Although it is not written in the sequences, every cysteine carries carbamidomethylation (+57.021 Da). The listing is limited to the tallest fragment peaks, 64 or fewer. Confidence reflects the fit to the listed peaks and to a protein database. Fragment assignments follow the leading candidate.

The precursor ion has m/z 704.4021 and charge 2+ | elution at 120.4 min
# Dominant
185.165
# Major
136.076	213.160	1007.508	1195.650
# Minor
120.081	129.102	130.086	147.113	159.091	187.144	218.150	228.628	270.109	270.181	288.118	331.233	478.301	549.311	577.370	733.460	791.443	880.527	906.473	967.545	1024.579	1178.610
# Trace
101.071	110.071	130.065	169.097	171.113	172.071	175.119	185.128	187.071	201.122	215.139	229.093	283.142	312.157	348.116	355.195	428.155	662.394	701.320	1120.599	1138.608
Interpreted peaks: 147.113: y1 +K; 218.150: y2 +A; 331.233: y3 +L; 478.301: y4 +F; 577.370: y5 +V; 733.460: y7 +GV; 880.527: y8 +F; 1024.579: y10 +GS; 1195.650: y12 +GN; 213.160: b2 +VI; 270.181: b3 +G; 129.102: y1-H2O; 130.086: y1-NH3; 201.122: y2-NH3; 1178.610: y12-NH3; 185.165: a2; 171.113: internal IG; 172.071: internal GN; 185.128: internal LA; 229.093: internal GNG; 120.081: imm(F)
Proposed peptide: VIGNGSFGVVFLAK (confidence 99%)
Calculated monoisotopic mass: 1406.7922 Da | Matched intensity: 66% | Backbone bonds with an ion: 10 of 13 | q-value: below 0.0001 | Protein: Glycogen synthase kinase-3 (gsk-3, Q9U2Q9) | Measured neutral mass: 1406.790 Da
Likely also present: ADTLTDEINFLR, charge 2, m/z 704.36; its peaks: 175.119: y1; 187.071: b2; 288.118: b3; 549.311: y4; 662.394: y5; 791.443: y6; 1007.508: y8; 1120.599: y9

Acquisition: The specimen is from Caenorhabditis elegans. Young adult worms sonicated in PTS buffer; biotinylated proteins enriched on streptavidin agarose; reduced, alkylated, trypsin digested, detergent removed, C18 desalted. The enzyme used for digestion was trypsin. Note that the data were acquired on Q Exactive HF with HCD fragmentation.